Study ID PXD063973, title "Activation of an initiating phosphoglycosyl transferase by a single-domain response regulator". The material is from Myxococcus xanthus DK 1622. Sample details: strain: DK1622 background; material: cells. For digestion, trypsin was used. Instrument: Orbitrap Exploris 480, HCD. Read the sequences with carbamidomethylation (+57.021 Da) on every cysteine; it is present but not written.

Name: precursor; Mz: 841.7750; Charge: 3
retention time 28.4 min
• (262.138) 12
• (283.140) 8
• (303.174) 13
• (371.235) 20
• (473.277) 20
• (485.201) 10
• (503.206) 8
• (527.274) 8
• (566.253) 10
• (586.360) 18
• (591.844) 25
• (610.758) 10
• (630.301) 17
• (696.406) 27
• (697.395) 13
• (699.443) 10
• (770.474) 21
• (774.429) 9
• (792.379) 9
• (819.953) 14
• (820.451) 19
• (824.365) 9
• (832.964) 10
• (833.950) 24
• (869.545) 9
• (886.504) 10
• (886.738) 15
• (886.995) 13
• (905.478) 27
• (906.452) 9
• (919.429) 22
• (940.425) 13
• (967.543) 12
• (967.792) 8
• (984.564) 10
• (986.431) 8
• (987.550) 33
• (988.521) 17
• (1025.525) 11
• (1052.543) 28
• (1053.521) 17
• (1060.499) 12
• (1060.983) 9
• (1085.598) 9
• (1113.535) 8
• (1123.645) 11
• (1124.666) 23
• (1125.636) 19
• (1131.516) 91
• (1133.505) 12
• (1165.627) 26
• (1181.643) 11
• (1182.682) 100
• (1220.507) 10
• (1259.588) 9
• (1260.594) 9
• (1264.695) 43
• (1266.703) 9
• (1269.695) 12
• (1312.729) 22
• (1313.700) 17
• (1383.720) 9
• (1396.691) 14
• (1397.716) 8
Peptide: LREYETIFLVKPDLTDDNVDK
Est. probability: 90%
Other possibilities: n/a
PTMs: none; Theoretical neutral mass: 2522.2904 Da; Precursor error: +5.0 ppm; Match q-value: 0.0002; Protein match: Small ribosomal subunit protein bS6 (rpsF, Q1D291); Location: 10-30; Organism: Myxococcus xanthus; Observed mass: 2522.303 Da; Order not shown by the fragments: L1-T6, P12-D13, L14-V19, D20-K21
Fragment ions:
• (262.138) 12 y2
• (283.140) 8 unknown
• (303.174) 13 unknown
• (371.235) 20 a3
• (473.277) 20 unknown
• (485.201) 10 unknown
• (503.206) 8 unknown
• (527.274) 8 unknown
• (566.253) 10 y10^2+
• (586.360) 18 unknown
• (591.844) 25 unknown
• (610.758) 10 unknown
• (630.301) 17 y11^2+
• (696.406) 27 unknown
• (697.395) 13 unknown
• (699.443) 10 unknown
• (770.474) 21 unknown
• (774.429) 9 unknown
• (792.379) 9 b6
• (819.953) 14 unknown
• (820.451) 19 unknown
• (824.365) 9 unknown
• (832.964) 10 unknown
• (833.950) 24 unknown
• (869.545) 9 unknown
• (886.504) 10 unknown
• (886.738) 15 unknown
• (886.995) 13 unknown
• (905.478) 27 b7
• (906.452) 9 unknown
• (919.429) 22 y8
• (940.425) 13 unknown
• (967.543) 12 unknown
• (967.792) 8 unknown
• (984.564) 10 unknown
• (986.431) 8 unknown
• (987.550) 33 unknown
• (988.521) 17 unknown
• (1025.525) 11 unknown
• (1052.543) 28 b8
• (1053.521) 17 unknown
• (1060.499) 12 unknown
• (1060.983) 9 unknown
• (1085.598) 9 unknown
• (1113.535) 8 unknown
• (1123.645) 11 unknown
• (1124.666) 23 unknown
• (1125.636) 19 unknown
• (1131.516) 91 y10
• (1133.505) 12 unknown
• (1165.627) 26 b9
• (1181.643) 11 unknown
• (1182.682) 100 unknown
• (1220.507) 10 unknown
• (1259.588) 9 y11
• (1260.594) 9 y11 13C
• (1264.695) 43 b10
• (1266.703) 9 unknown
• (1269.695) 12 unknown
• (1312.729) 22 unknown
• (1313.700) 17 unknown
• (1383.720) 9 unknown
• (1396.691) 14 unknown
• (1397.716) 8 unknown